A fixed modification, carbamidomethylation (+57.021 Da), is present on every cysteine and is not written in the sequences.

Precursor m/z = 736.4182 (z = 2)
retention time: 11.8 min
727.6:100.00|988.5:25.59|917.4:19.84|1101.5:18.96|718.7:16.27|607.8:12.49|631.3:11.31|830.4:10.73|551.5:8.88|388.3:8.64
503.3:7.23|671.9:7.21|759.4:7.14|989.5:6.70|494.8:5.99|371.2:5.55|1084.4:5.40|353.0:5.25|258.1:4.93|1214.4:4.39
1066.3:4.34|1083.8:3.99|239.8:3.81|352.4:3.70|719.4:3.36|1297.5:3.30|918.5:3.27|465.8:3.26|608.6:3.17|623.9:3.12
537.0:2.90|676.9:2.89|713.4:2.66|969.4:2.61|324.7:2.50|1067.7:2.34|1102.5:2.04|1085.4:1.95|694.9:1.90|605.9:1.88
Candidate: EQIIASAKKDNVR
ID confidence: 99%
PTMs: none; Theoretical neutral mass: 1470.8154 Da; Share of listed intensity explained: 77%; Bonds covered: 10 of 12; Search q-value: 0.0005; From protein: Glutamine synthetase (C8U37_111101, A0A2T5IJL2); Observed mass: 1470.822 Da
Peak annotations: 388.3 (y3 +NVR), 503.3 (y4 +D), 631.3 (y5 +K), 759.4 (y6 +K), 830.4 (y7 +A), 917.4 (y8 +S), 988.5 (y9 +A), 494.8 (y9^2), 1101.5 (y10 +I), 551.5 (y10^2), 607.8 (y11^2 +I), 671.9 (y12^2 +Q), 258.1 (b2 +EQ), 713.4 (b7), 969.4 (b9 +KK), 353.0 (b3-H2O), 727.6 (precursor-H2O^2), 918.5 (y8 M+1), 989.5 (y9 M+1), 1102.5 (y10 M+1)

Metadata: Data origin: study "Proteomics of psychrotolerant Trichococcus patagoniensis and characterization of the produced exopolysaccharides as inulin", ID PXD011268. The sample material stems from Trichococcus patagoniensis. Conditions of this sample: strain: DSM 18806T; material: cells; treatment: growth at 30 °C; extract: French press lysate, in-gel tryptic digest; fraction: gel slice b. The digestion used trypsin. Measured on LTQ Orbitrap (CID). Fragment tolerance: 0.5 m/z.